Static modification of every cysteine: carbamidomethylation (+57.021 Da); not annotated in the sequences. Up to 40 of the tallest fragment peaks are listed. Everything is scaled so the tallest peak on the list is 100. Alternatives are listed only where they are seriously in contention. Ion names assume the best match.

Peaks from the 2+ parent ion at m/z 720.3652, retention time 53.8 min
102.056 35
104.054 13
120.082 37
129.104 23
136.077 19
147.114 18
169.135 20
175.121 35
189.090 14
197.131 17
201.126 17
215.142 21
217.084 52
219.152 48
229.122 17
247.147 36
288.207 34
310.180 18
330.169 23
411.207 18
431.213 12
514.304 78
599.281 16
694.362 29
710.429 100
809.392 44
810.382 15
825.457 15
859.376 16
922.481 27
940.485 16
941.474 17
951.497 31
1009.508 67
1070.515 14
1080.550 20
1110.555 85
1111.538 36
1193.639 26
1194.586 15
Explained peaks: imm(E) (102.06), imm(Y) (136.08), y(1) (175.12), a(2) (189.09), b(2) (217.08), b(3) (330.17), b(4) (431.21), y(5) (694.36), y(6) (809.39), y(7) (922.48), y(8) (1009.51), y(9) (1110.56)
Potential peptides:
* TDITSLDQYVER - secure, 99%
Calculated monoisotopic mass: 1438.6940 Da
Cleavages seen: 7 of 11
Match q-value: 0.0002
Protein: Endoplasmin (HSP90B1, P14625)
Organism: Homo sapiens
Neutral mass: 1438.716 Da
Order not shown by the fragments: T1-D2, Q8-E11

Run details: Sample source (organism): Homo sapiens. Sample conditions: strain: HK-2; material: cells. The proteins underwent trypsin digestion. Measured on Q Exactive (HCD).